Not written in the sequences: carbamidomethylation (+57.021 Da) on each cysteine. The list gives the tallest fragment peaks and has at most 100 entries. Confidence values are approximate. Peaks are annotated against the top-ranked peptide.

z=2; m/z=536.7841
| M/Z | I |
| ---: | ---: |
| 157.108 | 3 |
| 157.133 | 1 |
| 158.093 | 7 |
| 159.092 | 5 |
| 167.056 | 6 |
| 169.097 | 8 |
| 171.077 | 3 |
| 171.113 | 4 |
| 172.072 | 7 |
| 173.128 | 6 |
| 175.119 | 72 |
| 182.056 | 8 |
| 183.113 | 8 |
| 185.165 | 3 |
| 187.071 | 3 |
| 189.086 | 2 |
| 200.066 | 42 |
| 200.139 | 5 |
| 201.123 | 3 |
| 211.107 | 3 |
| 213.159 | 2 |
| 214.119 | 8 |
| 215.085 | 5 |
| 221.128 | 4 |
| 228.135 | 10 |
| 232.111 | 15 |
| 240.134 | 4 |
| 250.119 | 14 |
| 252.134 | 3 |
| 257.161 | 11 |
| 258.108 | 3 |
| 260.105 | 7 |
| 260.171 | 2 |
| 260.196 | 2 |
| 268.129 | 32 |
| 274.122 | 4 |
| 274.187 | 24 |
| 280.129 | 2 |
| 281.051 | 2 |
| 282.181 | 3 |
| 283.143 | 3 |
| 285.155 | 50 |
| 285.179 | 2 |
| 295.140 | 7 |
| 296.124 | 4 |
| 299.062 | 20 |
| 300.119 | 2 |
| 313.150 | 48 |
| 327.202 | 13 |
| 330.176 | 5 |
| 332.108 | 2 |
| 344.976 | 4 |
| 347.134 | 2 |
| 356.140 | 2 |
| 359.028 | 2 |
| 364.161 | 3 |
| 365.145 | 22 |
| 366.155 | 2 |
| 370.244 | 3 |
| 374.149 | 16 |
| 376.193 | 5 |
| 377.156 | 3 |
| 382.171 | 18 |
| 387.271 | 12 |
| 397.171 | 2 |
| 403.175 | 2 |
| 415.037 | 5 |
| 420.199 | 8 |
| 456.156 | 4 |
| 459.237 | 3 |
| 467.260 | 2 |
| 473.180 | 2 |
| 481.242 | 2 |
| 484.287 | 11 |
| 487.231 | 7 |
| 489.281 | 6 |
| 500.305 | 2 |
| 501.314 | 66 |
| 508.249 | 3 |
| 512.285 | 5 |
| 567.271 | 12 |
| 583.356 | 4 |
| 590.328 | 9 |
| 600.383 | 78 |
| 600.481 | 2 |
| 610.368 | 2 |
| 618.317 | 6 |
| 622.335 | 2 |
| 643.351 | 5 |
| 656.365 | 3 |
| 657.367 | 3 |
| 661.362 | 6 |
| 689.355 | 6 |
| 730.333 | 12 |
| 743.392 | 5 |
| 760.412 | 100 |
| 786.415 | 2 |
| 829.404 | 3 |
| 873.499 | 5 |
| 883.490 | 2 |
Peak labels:
- y1 +R, 175.12
- y2 +V, 274.19
- y3 +L, 387.27
- y4 +N, 501.31
- y5 +V, 600.38
- y6 +C, 760.41
- y7 +L, 873.50
- b2 +(+27.99)-GN, 200.07
- b3 +L, 313.15
- b4 +C, 473.18
- y1-H2O, 157.11
- y1-NH3, 158.09
- y2-NH3, 257.16
- y3-NH3, 370.24
- y4-NH3, 484.29
- y5-NH3, 583.36
- y6-NH3, 743.39
- b2-H2O, 182.06
- b3-H2O, 295.14
- b3-NH3, 296.12
- b4-NH3, 456.16
- a2, 172.07
- a3, 285.16
- int(LV-CO), 185.17
- int(NL-CO), 200.14
- int(LV), 213.16
- int(VN), 214.12
- int(NL), 228.14
- int(CV-CO), 232.11
- int(CV), 260.11
- int(LC), 274.12
- int(VNL), 327.20
- int(CVN), 374.15
- int(NLCV), 487.23
Proposed sequence: (+27.99)-GNLCVNLVR
How sure: 85%
Could also be: other 15%
Modifications: formylation on the N-terminus | Chemical formula: C44H77N15O14S | Calculated monoisotopic mass: 1071.5495 Da | Precursor mass error: +3.8 ppm | Cleavages seen: 7 of 8 | Measured neutral mass: 1071.554 Da | Residues the ladder does not order: G1-N2

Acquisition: The sample material stems from Mus musculus. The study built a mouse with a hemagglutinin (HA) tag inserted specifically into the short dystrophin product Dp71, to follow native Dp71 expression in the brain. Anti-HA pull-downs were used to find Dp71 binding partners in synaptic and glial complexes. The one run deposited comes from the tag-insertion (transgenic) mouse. Digestion was done with trypsin. The fragmentation method was HCD, and the measurements were made on Q Exactive.